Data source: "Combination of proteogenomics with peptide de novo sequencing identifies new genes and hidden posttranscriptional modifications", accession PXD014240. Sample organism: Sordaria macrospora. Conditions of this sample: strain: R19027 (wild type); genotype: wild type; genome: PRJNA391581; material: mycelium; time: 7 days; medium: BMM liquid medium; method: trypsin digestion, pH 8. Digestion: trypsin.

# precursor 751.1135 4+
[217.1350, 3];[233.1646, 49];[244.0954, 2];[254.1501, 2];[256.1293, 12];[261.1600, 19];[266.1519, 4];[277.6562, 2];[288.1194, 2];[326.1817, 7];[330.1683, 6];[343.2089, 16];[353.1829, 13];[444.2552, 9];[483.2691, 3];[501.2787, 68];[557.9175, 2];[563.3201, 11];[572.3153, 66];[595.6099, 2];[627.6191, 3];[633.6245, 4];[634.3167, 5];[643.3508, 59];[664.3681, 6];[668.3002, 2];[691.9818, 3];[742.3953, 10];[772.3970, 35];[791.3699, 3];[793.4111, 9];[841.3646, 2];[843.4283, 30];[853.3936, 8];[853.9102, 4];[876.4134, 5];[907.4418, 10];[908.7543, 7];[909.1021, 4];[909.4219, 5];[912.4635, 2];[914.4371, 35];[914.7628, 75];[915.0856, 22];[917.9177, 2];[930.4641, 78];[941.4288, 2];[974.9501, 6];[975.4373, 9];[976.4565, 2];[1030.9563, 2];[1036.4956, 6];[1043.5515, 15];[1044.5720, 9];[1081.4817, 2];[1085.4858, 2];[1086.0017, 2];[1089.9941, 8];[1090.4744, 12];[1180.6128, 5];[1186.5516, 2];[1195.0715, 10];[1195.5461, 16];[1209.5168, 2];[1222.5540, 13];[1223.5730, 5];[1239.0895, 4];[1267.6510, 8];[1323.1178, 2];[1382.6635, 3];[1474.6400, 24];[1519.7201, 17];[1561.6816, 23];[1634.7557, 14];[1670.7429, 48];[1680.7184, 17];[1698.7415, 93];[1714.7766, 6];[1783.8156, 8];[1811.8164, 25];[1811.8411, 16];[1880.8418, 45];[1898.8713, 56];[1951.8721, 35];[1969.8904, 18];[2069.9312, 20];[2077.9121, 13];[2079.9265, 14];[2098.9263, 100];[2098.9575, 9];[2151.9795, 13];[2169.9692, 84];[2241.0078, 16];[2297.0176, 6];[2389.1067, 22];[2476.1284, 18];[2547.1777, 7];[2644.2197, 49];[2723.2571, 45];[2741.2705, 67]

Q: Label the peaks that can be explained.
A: {"y3": 343.2089, "y4": 444.2552, "y5": 501.2787, "y6": 572.3153, "y7": 643.3508, "y8": 772.3970, "y9": 843.4283, "y10": 930.4641, "y11": 1043.5515, "y12": 1180.6128, "y13": 1267.6510, "y13++": 634.3167, "y14": 1382.6635, "y15": 1519.7201, "y16": 1634.7557, "y17++": 853.3936, "y18++": 917.9177, "y19++": 974.9501, "y20": 2077.9121, "y21++": 1089.9941, "y23": 2389.1067, "y23++": 1195.0715, "y24": 2476.1284, "y25": 2547.1777, "y26": 2644.2197, "y27": 2741.2705, "y27+++": 914.4371, "b2": 261.1600, "b19++": 1036.4956, "y3-NH3": 326.1817, "y5-H2O": 483.2691, "y6-H2O++": 277.6562, "y10-H2O": 912.4635, "y20-NH3++": 1030.9563, "y21-NH3++": 1081.4817, "y23-NH3++": 1186.5516, "y27-H2O": 2723.2571, "a2": 233.1646, "internal PAS": 256.1293, "internal PPA": 266.1519, "internal SAE": 288.1194, "internal PPAS": 353.1829, "internal PPASPI": 563.3201}

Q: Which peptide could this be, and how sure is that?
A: IFPPASPITENEADHDSHLSAEAAGTPAR
ID confidence: 0.99

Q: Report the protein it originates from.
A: Uncharacterized protein (SMACR_00440, A0A8S8ZSG3), residues 45 to 73.

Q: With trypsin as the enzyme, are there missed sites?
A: Missed cleavages: none.

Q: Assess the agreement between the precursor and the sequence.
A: Calculated m/z 751.1126 implies an error of +1.2 ppm.

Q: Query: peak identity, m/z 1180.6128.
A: Ion y12 is the peak at m/z 1180.6128: the last 12 residues (HLSAEAAGTPAR), charge 1+.